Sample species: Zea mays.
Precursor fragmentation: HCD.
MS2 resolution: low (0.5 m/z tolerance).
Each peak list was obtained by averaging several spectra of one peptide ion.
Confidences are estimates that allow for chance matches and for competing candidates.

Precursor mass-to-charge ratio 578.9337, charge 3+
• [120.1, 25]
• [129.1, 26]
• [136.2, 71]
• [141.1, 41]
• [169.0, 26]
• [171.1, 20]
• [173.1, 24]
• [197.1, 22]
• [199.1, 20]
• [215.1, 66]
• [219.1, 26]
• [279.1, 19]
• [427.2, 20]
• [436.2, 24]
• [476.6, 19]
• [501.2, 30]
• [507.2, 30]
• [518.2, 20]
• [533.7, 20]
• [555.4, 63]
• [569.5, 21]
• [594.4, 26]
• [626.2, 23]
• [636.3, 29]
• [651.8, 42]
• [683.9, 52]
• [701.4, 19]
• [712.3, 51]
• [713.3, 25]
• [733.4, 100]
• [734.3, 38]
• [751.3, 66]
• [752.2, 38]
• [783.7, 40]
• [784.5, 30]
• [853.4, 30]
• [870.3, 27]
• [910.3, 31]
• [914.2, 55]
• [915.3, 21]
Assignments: 120.1 (immonium F); 141.1 (a(2)); 169.0 (b(2)); 436.2 (y(7)²⁺); 518.2 (y(4)); 555.4 (y(14)³⁺); 626.2 (y(10)²⁺); 683.9 (y(11)²⁺); 733.4 (y(6) or y(12)²⁺); 783.7 (y(13)²⁺); 853.4 (y(7)-NH3); 870.3 (y(7))
Peptide call: APTVDSM[+15.9949]FHSQTQNR 0.90
PTMs: oxidation on M7; Share of listed intensity explained: 34%; Order not fixed by the main ion series: T3-V4, S6-F8, H9-Q11, T12-R15